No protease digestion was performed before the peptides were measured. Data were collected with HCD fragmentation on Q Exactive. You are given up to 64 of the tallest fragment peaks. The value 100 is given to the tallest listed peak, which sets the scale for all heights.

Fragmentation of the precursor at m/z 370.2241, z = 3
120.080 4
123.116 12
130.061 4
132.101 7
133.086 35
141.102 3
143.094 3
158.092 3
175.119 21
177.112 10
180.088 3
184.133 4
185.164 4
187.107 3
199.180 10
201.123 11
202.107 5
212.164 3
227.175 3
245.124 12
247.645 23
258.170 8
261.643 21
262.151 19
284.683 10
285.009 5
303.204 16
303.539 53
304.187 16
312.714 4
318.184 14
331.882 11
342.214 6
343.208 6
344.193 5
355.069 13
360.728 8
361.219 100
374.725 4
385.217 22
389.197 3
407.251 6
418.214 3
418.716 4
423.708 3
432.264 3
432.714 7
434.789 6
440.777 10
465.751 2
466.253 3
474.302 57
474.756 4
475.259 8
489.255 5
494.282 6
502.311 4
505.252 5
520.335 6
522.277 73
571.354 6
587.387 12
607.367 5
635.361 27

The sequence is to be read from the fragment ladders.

The precursor ion (m/z 370.2241, charge 3+) has a neutral mass of 1107.650 Da.

y ladder (C-terminus first), start = water + proton (19.018):
y1 175.119: +156.101 = R
y2 262.151: +87.032 = S
y3 361.219: +99.068 = V
y4 474.302: +113.083 = L/I
y5 587.387: +113.085 = L/I
Whole peptide (MH+) minus the last y ion: 521.27 = a gap, left open

From the N-terminus, the b series, with one proton (1.007) as its origin:
b(n) 385.217: +384.210 = a gap, left open
b(n) 522.277: +137.060 = H
b(n) 635.361: +113.084 = L/I

The steps fix {384.210}HLLVSR, where a mass stands for residues that they leave open. L stands for leucine or isoleucine, which have the same mass.

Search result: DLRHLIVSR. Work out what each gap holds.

384.210: DLR, 384.212 by calculation
The whole peptide comes to 1107.651 Da, against 1107.650 measured.

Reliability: high, 99%
Assignments:
ion	m/z
y1-17	158.092
y1	175.119
internal-VS	187.107
internal-LI-28	199.180
a2	201.123
internal-LI	227.175
y2-17	245.124
b4(2+)	261.643
y2	262.151
b5(2+)	318.184
y8(3+)	331.882
y3-18	343.208
y3-17	344.193
y3	361.219
b6(2+)	374.725
b3	385.217
internal-LRH	407.251
y7-17(2+)	432.264
y7(2+)	440.777
y4	474.302
a4	494.282
b4-17	505.252
internal-LRHL	520.335
b4	522.277
y5	587.387
a5	607.367
b5	635.361